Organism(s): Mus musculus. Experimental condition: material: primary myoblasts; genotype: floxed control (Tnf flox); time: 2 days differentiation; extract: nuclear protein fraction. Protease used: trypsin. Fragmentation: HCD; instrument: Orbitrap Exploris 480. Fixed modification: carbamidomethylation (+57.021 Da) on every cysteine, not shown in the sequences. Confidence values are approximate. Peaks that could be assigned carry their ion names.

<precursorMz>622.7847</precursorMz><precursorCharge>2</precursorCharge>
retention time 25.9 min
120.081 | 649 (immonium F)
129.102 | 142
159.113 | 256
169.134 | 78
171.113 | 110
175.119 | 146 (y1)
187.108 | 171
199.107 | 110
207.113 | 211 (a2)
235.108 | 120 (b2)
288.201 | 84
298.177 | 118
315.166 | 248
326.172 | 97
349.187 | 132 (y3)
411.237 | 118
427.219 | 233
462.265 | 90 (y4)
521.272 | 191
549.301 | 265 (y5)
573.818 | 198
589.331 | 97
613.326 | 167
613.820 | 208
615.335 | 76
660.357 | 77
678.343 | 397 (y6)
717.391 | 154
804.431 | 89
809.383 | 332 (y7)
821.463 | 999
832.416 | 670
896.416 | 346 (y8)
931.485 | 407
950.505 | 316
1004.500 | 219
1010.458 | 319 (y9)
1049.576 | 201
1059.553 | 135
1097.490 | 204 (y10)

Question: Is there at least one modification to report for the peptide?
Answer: None to report.

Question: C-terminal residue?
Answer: Arginine, R.

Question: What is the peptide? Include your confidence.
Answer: FSNSMESLSSR
Reliability: confident, 99%

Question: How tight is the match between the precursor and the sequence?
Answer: Compared with the calculated m/z (622.7824), the error amounts to +3.6 ppm.